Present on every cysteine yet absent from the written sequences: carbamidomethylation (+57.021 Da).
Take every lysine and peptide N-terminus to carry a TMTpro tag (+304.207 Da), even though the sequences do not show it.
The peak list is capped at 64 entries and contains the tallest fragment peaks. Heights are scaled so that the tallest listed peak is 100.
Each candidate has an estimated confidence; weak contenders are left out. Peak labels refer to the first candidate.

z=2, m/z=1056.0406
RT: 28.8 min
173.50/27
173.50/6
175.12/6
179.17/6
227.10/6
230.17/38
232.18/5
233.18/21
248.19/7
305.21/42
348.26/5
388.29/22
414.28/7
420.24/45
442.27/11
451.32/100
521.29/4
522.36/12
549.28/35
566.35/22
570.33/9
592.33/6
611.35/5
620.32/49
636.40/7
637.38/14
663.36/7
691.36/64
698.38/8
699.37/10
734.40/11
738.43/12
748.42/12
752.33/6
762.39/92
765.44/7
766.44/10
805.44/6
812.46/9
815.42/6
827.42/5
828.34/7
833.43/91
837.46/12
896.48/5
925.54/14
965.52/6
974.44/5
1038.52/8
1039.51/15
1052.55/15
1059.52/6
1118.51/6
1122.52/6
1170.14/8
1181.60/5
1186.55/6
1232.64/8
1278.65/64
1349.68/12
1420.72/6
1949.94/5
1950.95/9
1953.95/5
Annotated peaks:
| m/z | ion |
|---|---|
| 451.32 | y1 +K |
| 611.35 | y2 +C |
| 698.38 | y3 +S |
| 827.42 | y4 +E |
| 1186.55 | y7 +ACQ |
| 442.27 | b1 +H |
| 570.33 | b2 +Q |
| 699.37 | b3 +E |
| 812.46 | b4 +L |
| 925.54 | b5 +L |
| 414.28 | a1 |
| 305.21 | tag ion |
Sequence: HQELLACQESCK - good, 90%
Calculated monoisotopic mass: 2110.0796 Da
Mass error: -6.2 ppm
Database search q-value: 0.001
Measured neutral mass: 2110.067 Da

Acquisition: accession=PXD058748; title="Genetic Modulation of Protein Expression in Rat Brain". The biological material was derived from Rattus norvegicus. The digesting enzyme was trypsin. Acquired on Orbitrap Fusion with HCD.